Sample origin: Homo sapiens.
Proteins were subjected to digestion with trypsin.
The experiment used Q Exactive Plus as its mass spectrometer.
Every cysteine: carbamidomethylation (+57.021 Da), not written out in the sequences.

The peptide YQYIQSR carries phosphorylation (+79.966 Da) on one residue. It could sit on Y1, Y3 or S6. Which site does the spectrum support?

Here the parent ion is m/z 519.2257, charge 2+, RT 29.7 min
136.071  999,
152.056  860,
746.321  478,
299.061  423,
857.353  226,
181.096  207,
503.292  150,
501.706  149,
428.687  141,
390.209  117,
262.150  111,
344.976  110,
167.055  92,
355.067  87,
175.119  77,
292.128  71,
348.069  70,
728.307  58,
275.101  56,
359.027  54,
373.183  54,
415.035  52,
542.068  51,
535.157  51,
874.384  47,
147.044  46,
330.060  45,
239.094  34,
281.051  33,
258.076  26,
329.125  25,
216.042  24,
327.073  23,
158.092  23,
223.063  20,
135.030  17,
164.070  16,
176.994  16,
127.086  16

The observation of b2 at 292.128, y5 at 746.321 and y6 at 874.384 is consistent with Y3 and inconsistent with Y1. The site that agrees with y2 at 262.150, y3 at 390.209 and y4 at 503.292 is Y3 and not S6. Site assignment: Y3 (YQY[+79.9663]IQSR).

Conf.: 0.99
Annotation: 746.321 (y5), 857.353 (y6-NH3), 503.292 (y4), 428.687 (y6-H2O^2), 390.209 (y3), 262.150 (y2), 175.119 (y1), 292.128 (b2), 728.307 (y5-H2O), 275.101 (b2-NH3), 373.183 (y3-NH3), 535.157 (b3), 874.384 (y6), 216.042 (imm(Y(ph))), 158.092 (y1-NH3)